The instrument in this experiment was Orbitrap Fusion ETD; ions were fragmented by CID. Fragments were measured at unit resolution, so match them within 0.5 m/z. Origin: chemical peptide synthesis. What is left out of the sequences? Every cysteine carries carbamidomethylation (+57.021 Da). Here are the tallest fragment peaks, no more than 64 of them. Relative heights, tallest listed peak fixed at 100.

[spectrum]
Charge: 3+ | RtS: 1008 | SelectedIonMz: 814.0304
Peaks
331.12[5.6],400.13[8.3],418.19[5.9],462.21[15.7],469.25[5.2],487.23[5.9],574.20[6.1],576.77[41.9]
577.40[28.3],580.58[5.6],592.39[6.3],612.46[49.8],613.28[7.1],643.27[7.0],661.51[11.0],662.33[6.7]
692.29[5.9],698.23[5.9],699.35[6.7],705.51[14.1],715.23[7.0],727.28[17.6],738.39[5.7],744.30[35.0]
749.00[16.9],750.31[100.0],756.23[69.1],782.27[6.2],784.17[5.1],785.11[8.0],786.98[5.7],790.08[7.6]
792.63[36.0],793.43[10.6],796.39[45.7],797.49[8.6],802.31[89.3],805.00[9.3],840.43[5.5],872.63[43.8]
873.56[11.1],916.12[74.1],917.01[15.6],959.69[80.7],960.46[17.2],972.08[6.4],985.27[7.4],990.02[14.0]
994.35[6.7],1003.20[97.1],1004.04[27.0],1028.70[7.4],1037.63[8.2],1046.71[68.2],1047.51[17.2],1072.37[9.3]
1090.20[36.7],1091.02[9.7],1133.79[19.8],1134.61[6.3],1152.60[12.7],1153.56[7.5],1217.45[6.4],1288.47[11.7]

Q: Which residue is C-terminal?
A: That is lysine (K).

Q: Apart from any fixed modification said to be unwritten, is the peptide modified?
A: Yes, oxidation on M22.

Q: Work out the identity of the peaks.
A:
y4	462.21
y7 +HLQ	840.43
y10 +PSQ	1152.60
y10 2+	576.77
y11 2+ +A	612.46
y13 2+ +SV	705.51
y14 2+ +S	749.00
y15 2+ +S	792.63
y16 2+ +C	872.63
y17 2+ +S	916.12
y18 2+ +S	959.69
y19 2+ +S	1003.20
y20 2+ +S	1046.71
y20 3+	698.23
y21 2+ +S	1090.20
y21 3+	727.28
y22 2+ +S	1133.79
y22 3+	756.23
b13	1217.45
b14 +A	1288.47
b20 2+	990.02
b4-H2O	331.12
b5-H2O	418.19
y20-H2O 2+ or y9-H2O	1037.63
y10 isotope	1153.56

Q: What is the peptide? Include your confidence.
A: SSSSSSSSCSSSVAPSQHLQPM(ox)AK (secure, 99%)

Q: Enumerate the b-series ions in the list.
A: b13, b14 and b20.

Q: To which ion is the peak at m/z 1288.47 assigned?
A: m/z 1288.47 is identified as b14, representing the first 14 residues (SSSSSSSSCSSSVA), charge 1+.

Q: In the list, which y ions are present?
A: y4, y7, y10, y11, y13, y14, y15, y16, y17, y18, y19, y20, y21 and y22.